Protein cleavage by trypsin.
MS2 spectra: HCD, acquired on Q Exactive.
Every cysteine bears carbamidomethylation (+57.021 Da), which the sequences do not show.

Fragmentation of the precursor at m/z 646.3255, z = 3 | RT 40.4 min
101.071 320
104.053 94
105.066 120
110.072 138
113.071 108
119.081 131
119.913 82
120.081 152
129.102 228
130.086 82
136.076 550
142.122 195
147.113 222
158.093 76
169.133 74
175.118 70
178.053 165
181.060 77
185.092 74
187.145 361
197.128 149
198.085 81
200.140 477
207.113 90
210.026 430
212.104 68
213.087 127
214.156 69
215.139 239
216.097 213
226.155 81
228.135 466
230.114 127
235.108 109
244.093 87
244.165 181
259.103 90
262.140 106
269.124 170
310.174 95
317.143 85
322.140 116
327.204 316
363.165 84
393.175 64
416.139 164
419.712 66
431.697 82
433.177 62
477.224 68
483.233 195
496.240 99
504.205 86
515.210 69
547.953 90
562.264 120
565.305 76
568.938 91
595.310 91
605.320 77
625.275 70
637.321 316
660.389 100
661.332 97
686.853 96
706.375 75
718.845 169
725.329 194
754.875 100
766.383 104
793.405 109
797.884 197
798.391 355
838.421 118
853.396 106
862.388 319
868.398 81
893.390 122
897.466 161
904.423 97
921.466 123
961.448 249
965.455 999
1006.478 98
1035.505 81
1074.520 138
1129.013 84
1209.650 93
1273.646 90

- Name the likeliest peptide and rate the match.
  1. ITQSAYAQIVHYGM[+15.9949]NPK (high, 99%)

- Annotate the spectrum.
  147.113 y1 | 244.165 y2 | 562.264 y5 | 725.329 y6 | 363.165 y6++ | 862.388 y7 | 431.697 y7++ | 961.448 y8 | 1074.520 y9 | 1273.646 y11 | 637.321 y11++ | 718.845 y12++ | 797.884 y14++ | 215.139 b2 | 129.102 y1-H2O | 130.086 y1-NH3 | 226.155 y2-H2O | 661.332 y6-CH4SO | 798.391 y7-CH4SO | 605.320 y11-CH4SO++ | 686.853 y12-CH4SO++ | 853.396 y15-NH3++ | 197.128 b2-H2O | 187.145 a2 | 317.143 internal TQS | 322.140 internal SAY | 393.175 internal SAYA | 101.071 imm. Q | 104.053 imm. M | 110.072 imm. H | 136.076 imm. Y

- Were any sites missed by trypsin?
  No.

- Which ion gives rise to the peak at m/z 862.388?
  It is y7 at m/z 862.388: the last 7 residues (HYGMNPK), charge 1+.